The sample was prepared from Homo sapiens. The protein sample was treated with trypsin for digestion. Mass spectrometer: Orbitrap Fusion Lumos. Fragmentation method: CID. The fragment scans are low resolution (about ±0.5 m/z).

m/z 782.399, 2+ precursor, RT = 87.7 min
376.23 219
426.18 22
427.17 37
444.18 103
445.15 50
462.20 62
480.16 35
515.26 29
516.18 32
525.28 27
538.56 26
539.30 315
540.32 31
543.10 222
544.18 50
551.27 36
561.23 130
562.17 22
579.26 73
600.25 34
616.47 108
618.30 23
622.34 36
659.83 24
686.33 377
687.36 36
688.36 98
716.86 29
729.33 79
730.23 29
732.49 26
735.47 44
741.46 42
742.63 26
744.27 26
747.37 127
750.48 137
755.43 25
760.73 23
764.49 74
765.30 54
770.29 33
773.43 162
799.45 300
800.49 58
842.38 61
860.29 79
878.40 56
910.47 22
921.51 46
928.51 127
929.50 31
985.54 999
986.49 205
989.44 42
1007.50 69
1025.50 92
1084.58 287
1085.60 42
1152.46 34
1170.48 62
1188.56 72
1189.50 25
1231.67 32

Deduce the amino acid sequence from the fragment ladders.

Converting the precursor at m/z 782.399 (2+) to neutral mass gives 1562.783 Da.

y series, C-terminal end first, starting from the mass of water plus a proton (19.018):
y1 376.23: +357.21 = K(+229.16)
y2 539.30: +163.07 = Y
y3 686.33: +147.03 = a mass that would fit F, or M(+15.99)
y4 799.45: +113.12 = L/I
y5 928.51: +129.06 = E
y6 985.54: +57.03 = G
y7 1084.58: +99.04 = V
y8 1231.67: +147.09 = F
Step from the final y ion to the whole peptide (MH+): 332.12 = a stretch that the mass alone does not identify

We read the b series from the N-terminus, starting from a proton (1.007):
b? 480.16: +479.15 = a stretch that the mass alone does not identify
b? 579.26: +99.10 = V
b? 878.40: +299.14 = a gap that could be L/I + W
b? 1025.50: +147.10 = a mass that would fit F, or M(+15.99)
b? 1188.56: +163.06 = Y
Spacing between the final b ion and MH+ minus water: 357.22 = K(+229.16)

Combined: <gap 332.12>FVGEL<gap 147.10>YK[TMT6plex]. These steps give only the mass of each gap. Read L as L or I.

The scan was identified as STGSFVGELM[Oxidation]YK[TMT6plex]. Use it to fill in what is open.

Gap 332.12 -> STGS (332.133)
Gap 147.10 -> M[Oxidation] (147.035)
Calculated mass 1562.785 Da; observed 1562.783 Da.

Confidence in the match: confident, 99%
Peak assignments:
376.23 → y1
462.20 → b5-H2O
480.16 → b5
539.30 → y2
540.32 → y2 M+1
543.10 → y7 2+
551.27 → a6
561.23 → b6-H2O
562.17 → b6-H2O M+1
579.26 → b6
616.47 → y8 2+
618.30 → b7-H2O
659.83 → y9 2+
686.33 → y3
687.36 → y3 M+1
688.36 → y10 2+
747.37 → b8-H2O
773.43 → precursor-H2O 2+
799.45 → y4
800.49 → y4 M+1
878.40 → b9
910.47 → y5-H2O
928.51 → y5
929.50 → y5 M+1
985.54 → y6
986.49 → y6 M+1
1007.50 → b10-H2O
1025.50 → b10
1084.58 → y7
1085.60 → y7 M+1
1170.48 → b11-H2O
1188.56 → b11
1189.50 → b11 M+1
1231.67 → y8